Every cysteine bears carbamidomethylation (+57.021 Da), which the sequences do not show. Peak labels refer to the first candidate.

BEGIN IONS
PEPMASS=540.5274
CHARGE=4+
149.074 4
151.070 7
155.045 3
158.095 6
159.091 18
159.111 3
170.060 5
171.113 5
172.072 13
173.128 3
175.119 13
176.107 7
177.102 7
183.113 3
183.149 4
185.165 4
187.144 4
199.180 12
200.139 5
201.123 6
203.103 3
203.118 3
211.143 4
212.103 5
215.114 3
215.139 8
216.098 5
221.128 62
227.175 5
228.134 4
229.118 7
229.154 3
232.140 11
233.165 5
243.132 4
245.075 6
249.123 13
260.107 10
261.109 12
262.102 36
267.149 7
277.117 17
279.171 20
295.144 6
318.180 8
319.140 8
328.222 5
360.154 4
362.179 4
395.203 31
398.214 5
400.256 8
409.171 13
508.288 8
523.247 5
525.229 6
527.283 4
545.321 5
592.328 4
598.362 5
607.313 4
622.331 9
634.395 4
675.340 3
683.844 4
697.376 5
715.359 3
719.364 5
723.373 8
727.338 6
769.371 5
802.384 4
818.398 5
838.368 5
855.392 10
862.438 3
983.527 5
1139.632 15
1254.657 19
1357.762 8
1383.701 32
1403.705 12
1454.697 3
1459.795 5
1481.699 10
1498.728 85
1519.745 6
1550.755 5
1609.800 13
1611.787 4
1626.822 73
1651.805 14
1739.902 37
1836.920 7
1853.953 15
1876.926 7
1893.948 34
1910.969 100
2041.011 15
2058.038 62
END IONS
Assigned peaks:
- y_16, 1910.97
- y_12, 1498.73
- y_13, 1626.82
- a_2, 221.13
- y_17, 2058.04
- y_14, 1739.90
- y_16-NH3, 1893.95
- y_11, 1383.70
- y_3, 395.20
- y_10, 1254.66
- y_15, 1853.95
- y_17-NH3, 2041.01
- y_9, 1139.63
- b_14, 1651.81
- b_2, 249.12
- int(GN), 172.07
- y_13-NH3, 1609.80
- y_1, 175.12
- y_2, 232.14
- y_12-NH3, 1481.70
- y_5, 622.33
- int(FGN), 319.14
- y_6, 723.37
- y_4, 508.29
- y_15-NH3, 1836.92
- int(DE), 245.08
- y_1-NH3, 158.10
- b_13-H2O, 1519.75
- y_8, 983.53
- int(TN), 216.10
- int(NL-CO), 200.14
- y_11-NH3^2, 683.84
- int(NL), 228.13
- y_2-NH3, 215.11
Best match: TFGNLKDEDRIFTNLYGR - almost certain
Elemental formula: C96H147N27O30 | Precursor error: -0.1 ppm | Backbone bonds with an ion: 16 of 17 | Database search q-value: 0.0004 | Protein match: NADH dehydrogenase [ubiquinone] flavoprotein 1, mitochondrial (NEMVEDRAFT_v1g181539, A7RST7) | Protein positions: 42-59 | Taxon: Nematostella vectensis | Neutral mass: 2158.080 Da

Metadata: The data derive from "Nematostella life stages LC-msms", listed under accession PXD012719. Derived from Nematostella vectensis. The enzyme used for digestion was trypsin. Source instrument: Q Exactive. The peak lists were processed by MaxQuant, which moves fragments of known charge to their 1+ m/z.